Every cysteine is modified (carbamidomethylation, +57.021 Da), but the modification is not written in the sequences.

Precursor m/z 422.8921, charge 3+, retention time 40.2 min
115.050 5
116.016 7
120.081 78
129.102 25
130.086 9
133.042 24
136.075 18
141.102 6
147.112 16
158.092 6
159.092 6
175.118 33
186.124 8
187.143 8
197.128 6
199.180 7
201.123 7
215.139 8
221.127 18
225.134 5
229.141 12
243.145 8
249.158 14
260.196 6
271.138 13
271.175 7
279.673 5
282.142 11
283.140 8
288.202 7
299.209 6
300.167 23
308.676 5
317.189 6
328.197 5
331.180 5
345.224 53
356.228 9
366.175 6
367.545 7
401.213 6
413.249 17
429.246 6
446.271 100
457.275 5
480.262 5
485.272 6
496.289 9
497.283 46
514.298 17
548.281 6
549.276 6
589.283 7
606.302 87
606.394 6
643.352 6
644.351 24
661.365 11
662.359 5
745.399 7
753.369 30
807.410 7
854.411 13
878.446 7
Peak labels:
120.081: imm. F
133.042: imm. C(cam)
158.092: y(1)-NH3
175.118: y(1)
187.143: int. IT-CO
197.128: int. IT-H2O
215.139: int. IT
271.175: y(2)-NH3
283.140: b(2)-NH3
288.202: y(2)
300.167: b(2)
328.197: y(3)-NH3
345.224: y(3)
356.228: int. K(gg)I
413.249: b(3)
429.246: y(4)-NH3
446.271: y(4)
457.275: int. K(gg)IT
496.289: b(4)-H2O
514.298: b(4)
606.302: y(5)
643.352: b(5)-H2O
661.365: b(5)
753.369: y(6)
854.411: y(7)
Interpretation: GK(gg)ITFCTGIR (firm, 99%)
Mass error: -0.4 ppm; Explained intensity: 60%; Bonds covered: 8 of 9; Precursor neutral mass: 1265.654 Da; Order not fixed by the main ion series: G1-K2

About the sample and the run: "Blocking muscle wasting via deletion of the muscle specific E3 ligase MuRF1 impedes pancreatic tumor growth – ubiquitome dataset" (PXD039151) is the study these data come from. The sample under study is from Mus musculus. The study asks whether the muscle-specific E3 ubiquitin ligase MuRF1 is required for muscle wasting caused by pancreatic cancer. Wild-type and MuRF1 knockout mice received orthotopic KPC pancreatic tumor cells or saline (sham), and tibialis anterior muscles were collected over tumor progression. This dataset covers the ubiquitinome, measured on pooled muscle samples per group. The proteins were cleaved with trypsin. Instrument: Orbitrap Fusion Lumos (fragmentation by HCD).